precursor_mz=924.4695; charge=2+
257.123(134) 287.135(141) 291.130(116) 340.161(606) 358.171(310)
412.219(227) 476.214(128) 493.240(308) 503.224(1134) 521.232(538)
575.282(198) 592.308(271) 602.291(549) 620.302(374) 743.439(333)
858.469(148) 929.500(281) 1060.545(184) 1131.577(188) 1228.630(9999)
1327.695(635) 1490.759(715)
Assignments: no ion series assigned
Candidate: no confident match
Neutral mass: 1846.924 Da

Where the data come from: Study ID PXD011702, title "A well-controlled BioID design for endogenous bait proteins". Sample: Homo sapiens. The sample: strain: HCT116; material: cells; treatment: doxorubicin and biotin; dose: doxorubicin 1 µM; biotin 50 µM; time: 24 h; medium: McCoy's 5A with dialyzed FBS; extract: streptavidin enrichment of biotinylated proteins. The digestion used trypsin. The experiment used Q Exactive as its mass spectrometer. Where isotope peaks gave a fragment's charge, it was converted to its singly charged m/z.